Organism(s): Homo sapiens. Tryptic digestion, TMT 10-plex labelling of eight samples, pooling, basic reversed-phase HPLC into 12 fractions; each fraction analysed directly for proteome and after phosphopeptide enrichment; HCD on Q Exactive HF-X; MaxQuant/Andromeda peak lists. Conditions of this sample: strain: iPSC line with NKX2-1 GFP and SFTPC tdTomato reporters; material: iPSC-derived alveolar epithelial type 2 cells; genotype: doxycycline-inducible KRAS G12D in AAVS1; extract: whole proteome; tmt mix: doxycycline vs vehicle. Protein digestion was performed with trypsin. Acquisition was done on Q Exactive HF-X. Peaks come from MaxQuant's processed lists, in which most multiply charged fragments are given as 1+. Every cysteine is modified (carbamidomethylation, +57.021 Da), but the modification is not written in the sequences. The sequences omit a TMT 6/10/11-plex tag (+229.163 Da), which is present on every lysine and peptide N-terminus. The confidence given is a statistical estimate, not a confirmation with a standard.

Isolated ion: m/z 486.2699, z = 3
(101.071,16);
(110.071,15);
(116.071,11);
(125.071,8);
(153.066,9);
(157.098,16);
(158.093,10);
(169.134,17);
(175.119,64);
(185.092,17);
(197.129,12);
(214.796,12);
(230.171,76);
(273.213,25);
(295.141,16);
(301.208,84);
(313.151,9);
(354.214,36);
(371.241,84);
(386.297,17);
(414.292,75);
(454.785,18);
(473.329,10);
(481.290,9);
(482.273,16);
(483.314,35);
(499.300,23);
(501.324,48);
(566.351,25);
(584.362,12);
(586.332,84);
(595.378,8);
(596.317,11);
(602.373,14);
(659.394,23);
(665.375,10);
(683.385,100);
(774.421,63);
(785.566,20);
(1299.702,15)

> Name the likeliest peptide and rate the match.
ALSTGDPSQPVR
Conf.: very high

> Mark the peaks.
101.07 imm. Q, 157.10 internal-PS-CO, 158.09 y(1)-NH3, 169.13 internal-PV-CO, 175.12 y(1), 185.09 internal-PS, 197.13 internal-PV, 230.17 cleaved tag, 273.21 a(1), 295.14 internal-PSQ-H2O, 301.21 b(1), 313.15 internal-PSQ, 354.21 y(3)-NH3, 371.24 y(3), 386.30 a(2), 414.29 b(2), 473.33 a(3), 481.29 y(4)-H2O, 482.27 y(4)-NH3, 483.31 b(3)-H2O, 499.30 y(4), 501.32 b(3), 584.36 b(4)-H2O, 586.33 y(5), 602.37 b(4), 659.39 b(5), 665.38 y(6)-H2O, 683.39 y(6), 774.42 b(6)

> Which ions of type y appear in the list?
y1, y3, y4, y5 and y6.